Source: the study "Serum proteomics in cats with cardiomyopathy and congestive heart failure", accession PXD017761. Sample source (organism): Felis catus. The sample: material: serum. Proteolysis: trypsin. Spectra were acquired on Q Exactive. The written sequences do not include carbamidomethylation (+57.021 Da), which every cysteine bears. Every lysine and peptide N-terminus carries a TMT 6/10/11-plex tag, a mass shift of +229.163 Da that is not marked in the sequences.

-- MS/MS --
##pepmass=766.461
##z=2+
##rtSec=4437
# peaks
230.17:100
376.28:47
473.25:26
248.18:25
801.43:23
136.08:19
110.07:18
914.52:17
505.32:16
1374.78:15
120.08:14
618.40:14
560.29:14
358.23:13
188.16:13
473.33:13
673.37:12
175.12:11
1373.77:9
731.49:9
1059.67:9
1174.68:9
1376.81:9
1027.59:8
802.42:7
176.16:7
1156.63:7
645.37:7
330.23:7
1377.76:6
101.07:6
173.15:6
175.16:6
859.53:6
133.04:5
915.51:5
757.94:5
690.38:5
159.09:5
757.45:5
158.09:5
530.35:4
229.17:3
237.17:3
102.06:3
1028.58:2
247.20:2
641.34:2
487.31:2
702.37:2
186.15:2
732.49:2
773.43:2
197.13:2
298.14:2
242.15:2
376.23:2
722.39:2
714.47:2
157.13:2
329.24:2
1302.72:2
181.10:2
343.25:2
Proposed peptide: QDSLQLIEK
Estimated confidence: 99%
Elemental formula: C62[13C]8H120N14[15N]2O21
Monoisotopic mass: 1530.9023 Da
Intensity explained: 60%
Bonds covered: 8 of 8
Organism: Felis catus
Precursor neutral mass: 1530.907 Da
Annotated peaks: 230.17 = intact tag, 376.28 = y1, 473.25 = b2, 801.43 = b5, 914.52 = b6, 505.32 = y2, 618.40 = y3, 560.29 = b3, 358.23 = b1, 673.37 = b4, 731.49 = y4, 1059.67 = y7, 1174.68 = y8, 1027.59 = b7, 1156.63 = b8, 645.37 = a4, 330.23 = a1, 101.07 = Q immonium, 859.53 = y5, 757.94 = p-17^2, 757.45 = p-18^2, 102.06 = E immonium, 487.31 = y2-18, 242.15 = int. LQ, 714.47 = y4-17